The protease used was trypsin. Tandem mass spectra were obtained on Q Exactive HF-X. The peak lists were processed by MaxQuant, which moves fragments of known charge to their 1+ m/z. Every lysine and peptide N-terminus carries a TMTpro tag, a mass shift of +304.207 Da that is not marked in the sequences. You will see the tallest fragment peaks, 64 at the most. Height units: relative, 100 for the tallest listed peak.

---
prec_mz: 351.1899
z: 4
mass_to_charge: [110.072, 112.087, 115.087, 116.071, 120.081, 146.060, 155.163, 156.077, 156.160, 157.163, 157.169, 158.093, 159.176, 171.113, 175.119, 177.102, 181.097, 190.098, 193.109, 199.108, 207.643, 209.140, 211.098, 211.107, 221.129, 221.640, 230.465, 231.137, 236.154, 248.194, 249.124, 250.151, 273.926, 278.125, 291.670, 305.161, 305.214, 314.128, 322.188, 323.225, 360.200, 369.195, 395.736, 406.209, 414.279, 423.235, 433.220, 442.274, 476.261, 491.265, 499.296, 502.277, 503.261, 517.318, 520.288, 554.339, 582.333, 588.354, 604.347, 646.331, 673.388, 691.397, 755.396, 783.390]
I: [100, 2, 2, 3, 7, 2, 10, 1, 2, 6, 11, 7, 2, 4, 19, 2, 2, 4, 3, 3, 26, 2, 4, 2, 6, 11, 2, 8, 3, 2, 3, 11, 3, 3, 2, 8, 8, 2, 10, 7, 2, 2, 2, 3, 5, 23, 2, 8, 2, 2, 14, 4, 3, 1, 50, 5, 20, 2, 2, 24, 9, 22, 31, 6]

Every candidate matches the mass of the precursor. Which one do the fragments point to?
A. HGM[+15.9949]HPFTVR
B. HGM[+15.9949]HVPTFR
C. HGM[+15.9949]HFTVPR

HGM[+15.9949]HVPTFR, option B.

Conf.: 99%
Peak labels:
immonium H: 110.072
immonium R-NH3: 112.087
immonium F: 120.081
y1-NH3: 158.093
int PT-CO: 171.113
y1: 175.119
int PT-H2O: 181.097
int PT: 199.108
int TF-CO: 221.129
b1(2+): 221.640
int TF: 249.124
b2(2+): 250.151
y2-NH3: 305.161
whole tag: 305.214
y2: 322.188
y3-NH3: 406.209
a1: 414.279
y3: 423.235
b1: 442.274
b2: 499.296
y4-H2O: 502.277
y4-NH3: 503.261
y4: 520.288
b3-CH4SO: 582.333
b3: 646.331
a4: 755.396
b4: 783.390